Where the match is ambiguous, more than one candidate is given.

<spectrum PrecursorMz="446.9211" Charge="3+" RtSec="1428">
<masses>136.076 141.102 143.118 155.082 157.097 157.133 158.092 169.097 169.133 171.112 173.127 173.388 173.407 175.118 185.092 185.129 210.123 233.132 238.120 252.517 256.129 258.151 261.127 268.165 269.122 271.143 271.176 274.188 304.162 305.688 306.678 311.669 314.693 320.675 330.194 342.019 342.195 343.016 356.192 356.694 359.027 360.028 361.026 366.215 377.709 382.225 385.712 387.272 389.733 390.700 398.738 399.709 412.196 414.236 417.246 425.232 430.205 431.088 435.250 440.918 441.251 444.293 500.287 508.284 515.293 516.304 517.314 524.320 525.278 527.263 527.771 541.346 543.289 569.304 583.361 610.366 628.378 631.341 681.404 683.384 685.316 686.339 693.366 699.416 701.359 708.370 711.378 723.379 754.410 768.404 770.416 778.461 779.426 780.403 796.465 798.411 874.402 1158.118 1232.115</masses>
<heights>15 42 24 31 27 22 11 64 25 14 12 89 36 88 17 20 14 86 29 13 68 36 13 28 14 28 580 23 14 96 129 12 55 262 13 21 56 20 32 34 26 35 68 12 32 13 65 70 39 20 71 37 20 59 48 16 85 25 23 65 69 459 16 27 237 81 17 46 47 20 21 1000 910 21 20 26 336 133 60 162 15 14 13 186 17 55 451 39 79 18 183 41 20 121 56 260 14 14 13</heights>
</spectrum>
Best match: ERSGLPASPGLVR
Probability: 99%
Modified residues: none
Calculated mass: 1337.7415 Da
Explained intensity: 79%
Backbone bonds with an ion: 9 of 12
Protein: DoxX (FEAC_11820, A0A0D8FVA8)
Measured neutral mass: 1337.741 Da
Peptide ends: one end was not made by the enzyme
Labelled peaks:
ion	m/z
int PA-CO	141.102
int GL-CO	143.118
int PG	155.082
int SP-CO	157.097
y1-NH3+	158.092
int PA	169.097
int GL	171.112
y1+	175.118
int SP	185.092
int PAS-H2O	238.120
int PAS	256.129
int GLP	268.165
b2-NH3+	269.122
y5++	271.176
y2+	274.188
y6-H2O++	305.688
b6-H2O++	311.669
y6++	314.693
b6++	320.675
b7++	356.192
y3+	387.272
y8-H2O++	389.733
b8-H2O++	390.700
y8++	398.738
b8++	399.709
b4-H2O+	412.196
b4+	430.205
precursor-H2O+++	440.918
precursor-H2O+++ isotope	441.251
y4+	444.293
a5+	515.293
y5-NH3+	524.320
b5-H2O+	525.278
y5+	541.346
b5+	543.289
y6-H2O+	610.366
y6+	628.378
y7-H2O+	681.404
a7+	683.384
b7-H2O+	693.366
y7+	699.416
b7+	711.378
a8+	770.416
y8-H2O+	778.461
b8-H2O+	780.403
y8+	796.465
b8+	798.411

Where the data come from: Source species: Ferrimicrobium acidiphilum DSM 19497. Recorded for this sample: run type: fraction series; strain: DSM 19497; material: cells; fraction: basic reverse phase fraction 07. Cleavage enzyme: trypsin. Spectra were recorded on Orbitrap Fusion using HCD fragmentation.